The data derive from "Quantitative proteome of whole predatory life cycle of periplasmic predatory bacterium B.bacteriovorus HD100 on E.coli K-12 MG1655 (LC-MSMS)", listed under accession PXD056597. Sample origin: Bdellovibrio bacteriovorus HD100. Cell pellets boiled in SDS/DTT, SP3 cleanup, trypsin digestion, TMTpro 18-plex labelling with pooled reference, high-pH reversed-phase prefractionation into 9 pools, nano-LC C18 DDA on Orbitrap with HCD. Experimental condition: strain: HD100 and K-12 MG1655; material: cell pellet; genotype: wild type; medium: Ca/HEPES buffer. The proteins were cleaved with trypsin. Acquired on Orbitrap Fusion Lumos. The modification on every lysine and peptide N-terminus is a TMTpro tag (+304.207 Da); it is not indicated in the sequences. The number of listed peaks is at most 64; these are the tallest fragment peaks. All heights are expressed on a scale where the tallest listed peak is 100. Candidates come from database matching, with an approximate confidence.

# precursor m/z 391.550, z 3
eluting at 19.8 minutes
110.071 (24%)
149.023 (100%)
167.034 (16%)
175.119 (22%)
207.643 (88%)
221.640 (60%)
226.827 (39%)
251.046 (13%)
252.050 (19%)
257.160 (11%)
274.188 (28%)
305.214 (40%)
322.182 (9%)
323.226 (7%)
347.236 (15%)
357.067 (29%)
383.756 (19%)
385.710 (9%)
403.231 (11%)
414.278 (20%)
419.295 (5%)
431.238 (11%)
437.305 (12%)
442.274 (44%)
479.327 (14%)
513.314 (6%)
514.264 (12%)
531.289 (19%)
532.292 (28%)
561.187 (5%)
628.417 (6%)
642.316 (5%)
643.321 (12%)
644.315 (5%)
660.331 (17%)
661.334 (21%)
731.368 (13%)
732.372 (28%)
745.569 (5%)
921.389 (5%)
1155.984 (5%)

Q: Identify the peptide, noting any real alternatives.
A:
#1 HAEQEVR (confidence 0.99)

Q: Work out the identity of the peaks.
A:
110.071 → immonium H
175.119 → y1
221.640 → b1++
257.160 → b2++
274.188 → y2
305.214 → cleaved tag
385.710 → b4++
403.231 → y3
414.278 → a1
442.274 → b1
513.314 → b2
514.264 → y4-NH3
531.289 → y4
642.316 → y5-H2O
660.331 → y5
731.368 → y6

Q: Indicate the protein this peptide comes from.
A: Efflux transporter (nolG, Q6MIU0), residues 103 to 109.

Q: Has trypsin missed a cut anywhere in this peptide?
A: None were missed.

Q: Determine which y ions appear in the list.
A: y1, y2, y3, y4, y5 and y6.